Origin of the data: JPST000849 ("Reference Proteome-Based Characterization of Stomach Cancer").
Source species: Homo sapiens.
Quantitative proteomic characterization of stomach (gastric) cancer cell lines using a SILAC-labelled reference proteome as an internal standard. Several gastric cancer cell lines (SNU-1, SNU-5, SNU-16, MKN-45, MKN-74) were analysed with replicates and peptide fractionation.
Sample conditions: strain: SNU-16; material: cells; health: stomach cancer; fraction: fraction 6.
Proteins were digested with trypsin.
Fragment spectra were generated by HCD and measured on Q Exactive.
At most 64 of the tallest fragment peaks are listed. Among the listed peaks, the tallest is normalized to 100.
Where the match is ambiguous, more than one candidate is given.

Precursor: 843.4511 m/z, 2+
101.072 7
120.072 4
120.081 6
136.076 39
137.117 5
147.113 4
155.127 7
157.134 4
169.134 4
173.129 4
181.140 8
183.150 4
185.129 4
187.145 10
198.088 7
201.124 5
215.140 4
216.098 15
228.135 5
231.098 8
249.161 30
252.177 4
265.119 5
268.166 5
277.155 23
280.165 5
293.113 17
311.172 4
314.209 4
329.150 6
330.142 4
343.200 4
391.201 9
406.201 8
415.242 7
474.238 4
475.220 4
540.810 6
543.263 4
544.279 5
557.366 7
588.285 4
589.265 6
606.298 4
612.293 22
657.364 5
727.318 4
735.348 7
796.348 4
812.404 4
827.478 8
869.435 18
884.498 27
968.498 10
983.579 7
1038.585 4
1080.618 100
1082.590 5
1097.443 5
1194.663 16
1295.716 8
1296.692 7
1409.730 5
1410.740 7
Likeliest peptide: YLNTNPVGGLLEYAR(+6)
Confidence in the match: very high
Formula: C70[13C]6H118N20O23
Theoretical neutral mass: 1684.8880 Da
Error: -0.2 ppm
Matched intensity: 66%
Bonds covered: 12 of 14
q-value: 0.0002
From protein: Double-stranded RNA-specific adenosine deaminase (ADAR, P55265)
Neutral mass: 1684.888 Da
Order not shown by the fragments: Y1-L2, G9-L10
Marked peaks:
m/z 181.140: y1
m/z 252.177: y2
m/z 415.242: y3
m/z 544.279: y4
m/z 657.364: y5
m/z 827.478: y7
m/z 884.498: y8
m/z 983.579: y9
m/z 1080.618: y10
m/z 540.810: y10²⁺
m/z 1194.663: y11
m/z 1295.716: y12
m/z 1409.730: y13
m/z 277.155: b2
m/z 391.201: b3
m/z 606.298: b5
m/z 474.238: b4-H2O
m/z 475.220: b4-NH3
m/z 588.285: b5-H2O
m/z 589.265: b5-NH3
m/z 249.161: a2
m/z 198.088: int(NT-H2O)
m/z 216.098: int(NT)
m/z 228.135: int(LN)
m/z 265.119: int(EY-CO)
m/z 293.113: int(EY)
m/z 311.172: int(NPV)
m/z 330.142: int(NTN)
m/z 406.201: int(LEY)
m/z 136.076: imm. Y
m/z 1410.740: y13 13C